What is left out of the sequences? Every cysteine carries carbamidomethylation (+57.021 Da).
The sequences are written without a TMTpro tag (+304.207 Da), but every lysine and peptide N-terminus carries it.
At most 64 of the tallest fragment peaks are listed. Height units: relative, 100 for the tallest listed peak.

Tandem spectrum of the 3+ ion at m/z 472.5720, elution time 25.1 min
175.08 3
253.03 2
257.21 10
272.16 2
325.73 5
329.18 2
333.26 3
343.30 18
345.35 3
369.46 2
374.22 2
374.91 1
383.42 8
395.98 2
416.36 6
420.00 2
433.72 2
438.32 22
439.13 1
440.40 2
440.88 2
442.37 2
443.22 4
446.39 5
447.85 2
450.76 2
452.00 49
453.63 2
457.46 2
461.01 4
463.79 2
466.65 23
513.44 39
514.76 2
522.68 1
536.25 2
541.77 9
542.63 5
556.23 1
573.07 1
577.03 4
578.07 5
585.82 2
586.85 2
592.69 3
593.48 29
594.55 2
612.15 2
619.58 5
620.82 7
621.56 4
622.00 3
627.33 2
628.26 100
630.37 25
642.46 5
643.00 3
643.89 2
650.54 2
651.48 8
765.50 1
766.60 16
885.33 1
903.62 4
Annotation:
m/z 345.35: y3 +VAR
m/z 416.36: y4 +A
m/z 513.44: y5 +P
m/z 257.21: y5^2
m/z 650.54: y6 +H
m/z 325.73: y6^2
m/z 765.50: y7 +D
m/z 383.42: y7^2
m/z 651.48: b3 +CGE
m/z 766.60: b4 +D
m/z 903.62: b5 +H
m/z 452.00: b5^2
m/z 621.56: b9^2
m/z 466.65: p-H2O^3
Interpretation: CGEDHPAVAR - 99%
Modified residues: only the fixed ones; Error: -0.4 ppm; Intensity explained: 36%; Order taken from the database: C1-E3, V8-A9

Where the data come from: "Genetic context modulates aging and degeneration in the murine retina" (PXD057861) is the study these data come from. Origin (species): Mus musculus. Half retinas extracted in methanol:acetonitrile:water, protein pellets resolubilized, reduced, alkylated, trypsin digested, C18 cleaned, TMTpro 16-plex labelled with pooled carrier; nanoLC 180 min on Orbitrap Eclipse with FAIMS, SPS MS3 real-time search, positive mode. The digestion used trypsin. MS/MS on Orbitrap Eclipse, fragmentation by CID. MS2 resolution: low (0.5 m/z tolerance).